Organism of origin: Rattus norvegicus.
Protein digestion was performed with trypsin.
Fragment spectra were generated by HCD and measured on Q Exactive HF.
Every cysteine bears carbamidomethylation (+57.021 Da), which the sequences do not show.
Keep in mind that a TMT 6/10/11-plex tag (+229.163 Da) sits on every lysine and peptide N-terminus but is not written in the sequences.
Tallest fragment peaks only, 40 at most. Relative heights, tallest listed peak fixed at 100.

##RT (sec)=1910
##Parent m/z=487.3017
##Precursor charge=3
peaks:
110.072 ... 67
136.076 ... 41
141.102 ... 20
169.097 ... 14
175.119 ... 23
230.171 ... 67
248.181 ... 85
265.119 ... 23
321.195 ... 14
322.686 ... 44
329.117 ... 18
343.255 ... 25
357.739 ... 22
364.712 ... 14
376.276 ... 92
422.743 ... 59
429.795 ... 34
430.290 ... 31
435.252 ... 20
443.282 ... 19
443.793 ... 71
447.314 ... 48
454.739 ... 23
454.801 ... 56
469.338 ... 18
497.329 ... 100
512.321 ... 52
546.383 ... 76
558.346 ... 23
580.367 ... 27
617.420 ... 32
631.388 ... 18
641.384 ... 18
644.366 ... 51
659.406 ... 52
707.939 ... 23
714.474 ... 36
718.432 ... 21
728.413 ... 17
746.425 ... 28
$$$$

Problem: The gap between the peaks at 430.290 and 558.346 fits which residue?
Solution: The observed gap, 128.056, agrees with the residue mass of glutamine (Q), 128.059.

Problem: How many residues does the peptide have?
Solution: Residue count: 10.

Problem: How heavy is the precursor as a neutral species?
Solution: Take the m/z, subtract 1.00728, multiply what remains by 3, and you get 1458.883 Da.

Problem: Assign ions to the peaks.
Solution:
376.276  y(1) +K
546.383  y(3) +GL
617.420  y(4) +A
714.474  y(5) +P
357.739  y(5)++
343.255  b(1) +L
430.290  b(2) +S
558.346  b(3) +Q
746.425  b(5) +TS
641.384  b(4)-H2O
728.413  b(5)-H2O
718.432  a(5)
230.171  whole tag

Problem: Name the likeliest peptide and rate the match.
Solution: LSQTSPAGLK
Est. probability: 99%
Lower-ranked matches: none found

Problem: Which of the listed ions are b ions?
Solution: b1, b2, b3 and b5.